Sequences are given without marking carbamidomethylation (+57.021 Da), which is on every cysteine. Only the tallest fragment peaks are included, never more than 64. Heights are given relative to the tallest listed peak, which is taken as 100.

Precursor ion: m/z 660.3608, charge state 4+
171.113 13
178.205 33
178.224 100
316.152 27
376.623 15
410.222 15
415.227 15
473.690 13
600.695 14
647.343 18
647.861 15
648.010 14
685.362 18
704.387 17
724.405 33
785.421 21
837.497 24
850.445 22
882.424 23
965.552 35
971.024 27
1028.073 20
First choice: GISDLVLK[GG]EYLDNVQLGHILER (0.90)
Modified residues: a diglycine remnant of ubiquitin on K8
Chemical formula: C117H192N32O37
Explained intensity: 41%
Source protein: ATP-binding cassette sub-family D member 3 (ABCD3, P28288)
Order not shown by the fragments: G1-I2, S3-V6, K8-E9, Y10-L11, D12-V14, G17-R22
Identified fragments: 965.552 y8+; 724.405 y6+; 971.024 y15++; 316.152 ISD internal; 837.497 y7+; 785.421 y13++; 685.362 y16+++; 647.343 y11++; 171.113 b2+

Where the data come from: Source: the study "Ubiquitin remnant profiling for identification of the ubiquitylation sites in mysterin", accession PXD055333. This one is from Homo sapiens. Sample details: strain: HEK293T; material: cells; genotype: mysterin RING finger mutant (H4014N) overexpression; extract: K-ε-GG ubiquitin remnant peptide enrichment. Cleaved with trypsin. Instrument: Orbitrap Fusion Lumos; fragmentation: HCD.